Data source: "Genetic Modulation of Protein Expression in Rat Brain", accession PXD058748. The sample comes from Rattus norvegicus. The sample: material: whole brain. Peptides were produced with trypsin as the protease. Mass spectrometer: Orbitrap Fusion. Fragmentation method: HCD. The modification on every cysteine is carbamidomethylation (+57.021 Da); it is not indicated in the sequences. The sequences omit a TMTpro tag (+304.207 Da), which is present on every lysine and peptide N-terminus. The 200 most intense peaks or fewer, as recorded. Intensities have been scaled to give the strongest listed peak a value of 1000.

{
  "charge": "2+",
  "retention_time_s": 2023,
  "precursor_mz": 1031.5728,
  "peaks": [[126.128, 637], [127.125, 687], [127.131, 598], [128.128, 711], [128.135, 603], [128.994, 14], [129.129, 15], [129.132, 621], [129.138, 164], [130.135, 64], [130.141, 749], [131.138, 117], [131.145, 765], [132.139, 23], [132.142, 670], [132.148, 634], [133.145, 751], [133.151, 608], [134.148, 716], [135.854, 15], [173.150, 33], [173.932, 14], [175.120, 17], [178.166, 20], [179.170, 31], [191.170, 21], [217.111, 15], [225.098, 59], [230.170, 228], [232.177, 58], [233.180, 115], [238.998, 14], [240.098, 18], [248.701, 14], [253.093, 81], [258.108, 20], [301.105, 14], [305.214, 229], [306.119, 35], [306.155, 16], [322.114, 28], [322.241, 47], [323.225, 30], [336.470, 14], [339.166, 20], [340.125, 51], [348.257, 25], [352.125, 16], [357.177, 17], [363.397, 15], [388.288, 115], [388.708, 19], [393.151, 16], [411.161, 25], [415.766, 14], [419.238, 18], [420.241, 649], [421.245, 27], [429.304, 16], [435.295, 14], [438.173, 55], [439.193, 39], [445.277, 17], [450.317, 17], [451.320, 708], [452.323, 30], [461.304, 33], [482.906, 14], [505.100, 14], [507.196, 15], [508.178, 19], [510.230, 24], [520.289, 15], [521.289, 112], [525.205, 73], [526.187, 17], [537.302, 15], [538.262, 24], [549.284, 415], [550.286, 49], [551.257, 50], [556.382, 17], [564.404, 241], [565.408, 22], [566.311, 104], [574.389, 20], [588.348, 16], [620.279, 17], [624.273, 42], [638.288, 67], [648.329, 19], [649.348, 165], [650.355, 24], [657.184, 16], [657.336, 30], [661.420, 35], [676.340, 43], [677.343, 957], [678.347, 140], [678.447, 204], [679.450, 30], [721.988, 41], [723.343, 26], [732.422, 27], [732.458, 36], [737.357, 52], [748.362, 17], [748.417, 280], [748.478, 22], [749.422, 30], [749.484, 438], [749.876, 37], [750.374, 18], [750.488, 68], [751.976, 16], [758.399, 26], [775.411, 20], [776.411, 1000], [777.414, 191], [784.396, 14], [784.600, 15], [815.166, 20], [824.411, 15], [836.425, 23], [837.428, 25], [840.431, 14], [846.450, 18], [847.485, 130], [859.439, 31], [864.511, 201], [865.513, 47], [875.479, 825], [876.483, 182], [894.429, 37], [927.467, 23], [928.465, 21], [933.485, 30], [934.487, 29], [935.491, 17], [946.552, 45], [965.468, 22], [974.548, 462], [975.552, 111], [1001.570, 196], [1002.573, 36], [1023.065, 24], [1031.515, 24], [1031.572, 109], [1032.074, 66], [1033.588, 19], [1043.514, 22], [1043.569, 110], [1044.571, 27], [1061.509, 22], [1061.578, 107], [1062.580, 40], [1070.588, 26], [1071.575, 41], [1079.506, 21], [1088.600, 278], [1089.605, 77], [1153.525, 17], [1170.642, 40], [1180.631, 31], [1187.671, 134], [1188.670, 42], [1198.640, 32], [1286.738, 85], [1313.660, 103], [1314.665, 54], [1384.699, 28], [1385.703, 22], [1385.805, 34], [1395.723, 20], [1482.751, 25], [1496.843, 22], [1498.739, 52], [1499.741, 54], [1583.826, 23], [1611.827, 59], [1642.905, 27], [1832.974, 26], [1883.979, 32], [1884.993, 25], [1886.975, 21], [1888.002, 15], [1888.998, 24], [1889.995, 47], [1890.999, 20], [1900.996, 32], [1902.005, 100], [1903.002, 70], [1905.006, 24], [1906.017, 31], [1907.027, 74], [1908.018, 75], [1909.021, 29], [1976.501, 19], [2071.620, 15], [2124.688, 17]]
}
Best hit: DEQVVVSHDANLK
Probability: 99%
Theoretical neutral mass: 2061.1352 Da | Matched intensity: 86% | Backbone bonds with an ion: 12 of 12 | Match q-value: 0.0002 | Source protein: Lysophospholipase D GDPD1 (Gdpd1, Q0VGK4) | Species: Rattus norvegicus | Neutral mass: 2061.131 Da | Order not shown by the fragments: none
Explained peaks: 126.128: reporter ion | 127.125: reporter ion | 127.131: reporter ion | 128.128: reporter ion | 128.135: reporter ion | 129.129: reporter ion | 129.132: reporter ion | 129.138: reporter ion | 130.135: reporter ion | 130.141: reporter ion | 131.138: reporter ion | 131.145: reporter ion | 132.139: reporter ion | 132.142: reporter ion | 132.148: reporter ion | 133.145: reporter ion | 133.151: reporter ion | 134.148: reporter ion | 225.098: int(SH) | 240.098: int(EQ-H2O) | 253.093: int(HD) | 258.108: int(EQ) | 305.214: cleaved tag | 322.114: int(SHD-H2O) | 339.166: int(EQV-H2O) | 340.125: int(SHD) | 357.177: int(EQV) | 411.161: int(SHDA) | 420.241: b1 | 421.245: b1 M+1 | 438.173: int(HDAN) | 439.193: int(VSHD) | 451.320: y1 | 452.323: y1 M+1 | 521.289: a2 | 549.284: b2 | 550.286: b2 M+1 | 564.404: y2 | 565.408: y2 M+1 | 648.329: b9-H2O^2 | 649.348: a3 | 650.355: a3 M+1 | 657.336: b9^2 | 661.420: y3-NH3 | 677.343: b3 | 678.347: b3 M+1 | 678.447: y3 | 679.450: y3 M+1 | 732.458: y4-NH3 | 748.417: a4 | 749.422: a4 M+1 | 749.484: y4 | 749.876: b11^2 | 750.374: b11^2 M+1 | 750.488: y4 M+1 | 758.399: b4-H2O | 776.411: b4 | 777.414: b4 M+1 | 847.485: y5-NH3 | 864.511: y5 | 865.513: y5 M+1 | 875.479: b5 | 876.483: b5 M+1 | 946.552: a6 | 974.548: b6 | 975.552: b6 M+1 | 1001.570: y6 | 1002.573: y6 M+1 | 1023.065: prec-NH3^2 | 1031.572: prec^2 | 1032.074: prec^2 M+1 | 1033.588: a7 | 1043.569: b7-H2O | 1044.571: b7-H2O M+1 | 1061.578: b7 | 1062.580: b7 M+1 | 1070.588: y7-H2O | 1071.575: y7-NH3 | 1088.600: y7 | 1089.605: y7 M+1 | 1170.642: y8-NH3 | 1180.631: b8-H2O | 1187.671: y8 | 1188.670: y8 M+1 | 1198.640: b8 | 1286.738: y9 | 1313.660: b9 | 1314.665: b9 M+1 | 1384.699: b10 | 1385.703: b10 M+1 | 1385.805: y10 | 1496.843: y11-NH3 | 1498.739: b11 | 1499.741: b11 M+1 | 1583.826: a12 | 1611.827: b12 | 1642.905: y12